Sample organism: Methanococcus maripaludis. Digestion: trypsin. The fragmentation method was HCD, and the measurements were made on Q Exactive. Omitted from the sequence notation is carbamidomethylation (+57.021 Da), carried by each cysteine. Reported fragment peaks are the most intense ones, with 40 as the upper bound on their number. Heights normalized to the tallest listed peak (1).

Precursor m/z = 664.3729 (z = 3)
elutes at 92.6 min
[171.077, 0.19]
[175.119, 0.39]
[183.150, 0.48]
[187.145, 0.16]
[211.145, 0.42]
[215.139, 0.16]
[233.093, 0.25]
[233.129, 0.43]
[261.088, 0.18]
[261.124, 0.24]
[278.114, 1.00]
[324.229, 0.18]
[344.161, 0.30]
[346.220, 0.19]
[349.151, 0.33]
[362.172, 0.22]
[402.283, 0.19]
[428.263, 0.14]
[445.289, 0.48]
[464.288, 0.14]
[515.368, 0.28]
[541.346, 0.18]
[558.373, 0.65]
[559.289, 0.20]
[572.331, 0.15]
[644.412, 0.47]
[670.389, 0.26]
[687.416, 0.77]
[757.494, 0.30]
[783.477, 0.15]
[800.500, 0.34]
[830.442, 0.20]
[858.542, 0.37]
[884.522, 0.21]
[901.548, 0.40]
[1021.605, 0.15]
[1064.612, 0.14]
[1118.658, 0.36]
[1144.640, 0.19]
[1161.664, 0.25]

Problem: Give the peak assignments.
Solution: y1 (175.12), y2 (346.22), y3 (445.29), y4 (558.37), y5 (687.42), y6 (800.50), y7 (901.55), y8 (1064.61), y9 (1161.66), b2 (278.11), b3 (349.15), b5 (559.29), b8 (830.44), y3-NH3 (428.26), y4-NH3 (541.35), y5-NH3 (670.39), y6-NH3 (783.48), y7-NH3 (884.52), y9-NH3 (1144.64), y9-H2O 2+ (572.33), b2-NH3 (261.09), int PI-CO (183.15), int TL-CO (187.15), int PI (211.15), int TL (215.14), int PY-CO (233.13), int PY (261.12), int PII (324.23), int TPY-H2O (344.16), int TPY (362.17)

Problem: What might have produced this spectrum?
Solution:
1. YNAPIIGTPYTLELVK[Carbamyl]R (90%)

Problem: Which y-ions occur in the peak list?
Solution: y1, y2, y3, y4, y5, y6, y7, y8 and y9.